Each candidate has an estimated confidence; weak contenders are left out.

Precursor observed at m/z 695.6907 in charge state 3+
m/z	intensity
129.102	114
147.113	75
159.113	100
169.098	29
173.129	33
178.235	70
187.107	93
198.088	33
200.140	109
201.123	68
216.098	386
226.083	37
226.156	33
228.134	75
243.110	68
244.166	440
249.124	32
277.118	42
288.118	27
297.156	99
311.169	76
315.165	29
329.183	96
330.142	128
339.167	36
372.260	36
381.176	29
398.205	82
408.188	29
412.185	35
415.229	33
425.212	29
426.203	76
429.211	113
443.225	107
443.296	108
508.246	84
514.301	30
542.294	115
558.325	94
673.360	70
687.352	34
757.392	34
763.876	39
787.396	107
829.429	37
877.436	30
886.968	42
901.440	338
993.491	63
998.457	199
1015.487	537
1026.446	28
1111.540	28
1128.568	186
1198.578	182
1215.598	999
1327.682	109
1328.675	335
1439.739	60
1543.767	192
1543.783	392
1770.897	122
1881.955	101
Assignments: y(1) (147.113), y(2) (244.166), y(3) (372.260), y(4) (443.296), y(5) (558.325), y(6) (673.360), y(7) (787.396), y(8) (901.440), y(9) (1015.487), y(9)++ (508.246), y(10) (1128.568), y(11) (1215.598), y(12) (1328.675), y(14) (1543.767), y(16) (1770.897), y(18)++ (993.491), b(2) (187.107), b(3) (315.165), b(4) (429.211), b(5) (542.294), b(7) (757.392), y(1)-H2O (129.102), y(2)-H2O (226.156), y(9)-NH3 (998.457), y(10)-NH3 (1111.540), y(11)-NH3 (1198.578), y(13)-NH3 (1439.739), y(14)-NH3++ (763.876), y(16)-NH3++ (877.436), y(17)-NH3 (1881.955), b(2)-H2O (169.098), b(3)-H2O (297.156), b(4)-NH3 (412.185), a(2) (159.113), a(5) (514.301), internal IS-CO (173.129), internal SQ-H2O (198.088), internal AK (200.140), internal IS (201.123), internal SQ (216.098), internal NI (228.134), internal QN (243.110), internal ISQ-H2O (311.169), internal ISQ (329.183), internal SQN (330.142), internal SQNI (443.225)
Shortlist:
- VSQNISQISLNNNDDAKPK: 0.99
Elemental formula: C86H145N27O33
Bonds covered: 17 of 18
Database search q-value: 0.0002
From protein: Uncharacterized protein LOC113499916 (LOC113499916, A0A7E5W740)
Protein positions: 345-363
Residues whose order the peaks leave open: S6-Q7

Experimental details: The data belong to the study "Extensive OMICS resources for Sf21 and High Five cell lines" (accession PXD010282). The study's record names Spodoptera frugiperda and Trichoplusia ni. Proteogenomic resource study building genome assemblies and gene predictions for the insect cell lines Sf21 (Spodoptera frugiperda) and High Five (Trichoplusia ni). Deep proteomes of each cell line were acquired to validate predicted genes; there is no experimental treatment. The sample: strain: High Five; material: cells; extract: tryptic peptides, high pH reversed-phase prefractionated; method: MaxQuant Andromeda peak list, HCD FTMS. Digestion enzyme: trypsin. Fragment peaks have been charge-reduced to 1+ wherever their charge could be determined.